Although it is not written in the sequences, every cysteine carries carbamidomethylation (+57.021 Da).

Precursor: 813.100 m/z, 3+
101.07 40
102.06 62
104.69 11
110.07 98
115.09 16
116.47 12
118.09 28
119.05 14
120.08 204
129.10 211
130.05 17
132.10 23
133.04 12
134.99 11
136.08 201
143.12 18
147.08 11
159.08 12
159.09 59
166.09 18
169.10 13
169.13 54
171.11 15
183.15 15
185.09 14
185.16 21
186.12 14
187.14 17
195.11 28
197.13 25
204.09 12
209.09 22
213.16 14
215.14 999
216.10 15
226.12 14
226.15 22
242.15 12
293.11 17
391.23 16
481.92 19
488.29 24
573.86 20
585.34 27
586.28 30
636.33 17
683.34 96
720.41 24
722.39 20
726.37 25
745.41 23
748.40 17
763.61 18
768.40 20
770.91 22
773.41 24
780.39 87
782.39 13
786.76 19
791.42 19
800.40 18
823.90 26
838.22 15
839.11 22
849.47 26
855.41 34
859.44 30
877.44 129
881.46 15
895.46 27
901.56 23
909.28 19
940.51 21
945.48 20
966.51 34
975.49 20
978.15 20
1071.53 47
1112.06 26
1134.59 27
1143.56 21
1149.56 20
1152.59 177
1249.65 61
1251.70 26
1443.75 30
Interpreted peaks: y1+ (118.09), y2+ (215.14), y7+ (800.40), b7+ (849.47), b10+ (1152.59), b11+ (1249.65), b13+ (1443.75), b13++ (722.39), b14++ (770.91), b20++ (1112.06), y2-H2O+ (197.13), y7-H2O+ (782.39), b3-H2O++ (185.09), b10-H2O+ (1134.59), b16-NH3++ (859.44), int(AP) (169.10), int(LV-CO) (185.16), int(PP) (195.11), int(LV) (213.16), int(YE) (293.11), int(PPPV) (391.23), int(PPPPPV) (585.34), int(PPVYE) (586.28), imm E (102.06), imm H (110.07), imm Y (136.08)
What it could be:
#1 KEELHLVMTAPPPPPPPVYEPV	90%
Molecular formula: C115H177N25O31S
Matched intensity: 52%
Organism: Mus musculus
Measured neutral mass: 2436.278 Da

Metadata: Sample from Mus musculus. Proteolytic digestion was not part of the sample preparation. Mass spectrometer: Q Exactive.